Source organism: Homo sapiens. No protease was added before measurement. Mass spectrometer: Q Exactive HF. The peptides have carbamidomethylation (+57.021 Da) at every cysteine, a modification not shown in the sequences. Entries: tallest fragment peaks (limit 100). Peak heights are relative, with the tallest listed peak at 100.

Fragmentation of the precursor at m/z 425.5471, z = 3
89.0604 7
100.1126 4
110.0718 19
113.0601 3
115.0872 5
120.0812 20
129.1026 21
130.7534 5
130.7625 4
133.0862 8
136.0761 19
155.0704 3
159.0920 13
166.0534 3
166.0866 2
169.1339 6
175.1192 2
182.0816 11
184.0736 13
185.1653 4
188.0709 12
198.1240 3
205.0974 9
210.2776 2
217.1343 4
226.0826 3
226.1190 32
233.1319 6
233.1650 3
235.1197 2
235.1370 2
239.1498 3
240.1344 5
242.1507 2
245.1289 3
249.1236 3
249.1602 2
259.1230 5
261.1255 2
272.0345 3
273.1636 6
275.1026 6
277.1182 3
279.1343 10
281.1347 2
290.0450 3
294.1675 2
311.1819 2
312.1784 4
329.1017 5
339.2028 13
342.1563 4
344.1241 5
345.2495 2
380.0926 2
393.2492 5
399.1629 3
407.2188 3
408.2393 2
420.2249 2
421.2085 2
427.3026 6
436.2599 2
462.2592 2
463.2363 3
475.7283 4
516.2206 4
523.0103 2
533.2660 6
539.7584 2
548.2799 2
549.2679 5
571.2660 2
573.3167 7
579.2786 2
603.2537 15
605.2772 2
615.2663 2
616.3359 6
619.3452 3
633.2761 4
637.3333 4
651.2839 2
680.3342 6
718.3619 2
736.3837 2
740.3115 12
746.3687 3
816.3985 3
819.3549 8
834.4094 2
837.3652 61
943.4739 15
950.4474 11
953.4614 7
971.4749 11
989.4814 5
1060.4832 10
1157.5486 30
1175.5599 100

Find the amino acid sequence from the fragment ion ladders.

The precursor's neutral mass is 1273.619 Da, given m/z 425.5471 and charge 3+.

y series (read from the C-terminus; start 19.018, water plus a proton):
y1 205.0974: +186.0796 = W
y2 342.1563: +137.0589 = H
y4 516.2206: +174.0643 = possibly S + S
y5 603.2537: +87.0331 = S
y6 740.3115: +137.0578 = H
y7 837.3652: +97.0537 = P
y8 950.4474: +113.0822 = L/I
y10 1175.5599: +225.1125 = a gap that could be P + Q
Remaining mass between the last y ion and MH+: 99.07 = V

Combined: V[225.1125]LPHS[174.0643]HW. These steps give only the mass of each gap. Mass does not tell L from I, so L stands for either.

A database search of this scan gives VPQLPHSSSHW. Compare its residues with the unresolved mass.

PQ weighs 225.111, for the gap of 225.1125.
SS weighs 174.064, for the gap of 174.0643.
Calculated mass 1273.620 Da; observed 1273.619 Da.

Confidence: firm
Assigned peaks: y1 = 205.10 | y2 = 342.16 | y4 = 516.22 | y5 = 603.25 | y6 = 740.31 | y7 = 837.37 | y8 = 950.45 | y8++ = 475.73 | y9++ = 539.76 | y10 = 1175.56 | y7-H2O = 819.35 | y10-H2O = 1157.55 | y10-H2O++ = 579.28 | a2 = 169.13 | internal PQ-CO = 198.12 | internal PQ = 226.12 | internal PH = 235.12 | internal QL = 242.15 | internal PQL = 339.20 | internal HSSS = 399.16 | internal PQLPH = 573.32 | internal PHSSSH = 633.28 | immonium H = 110.07 | immonium W = 159.09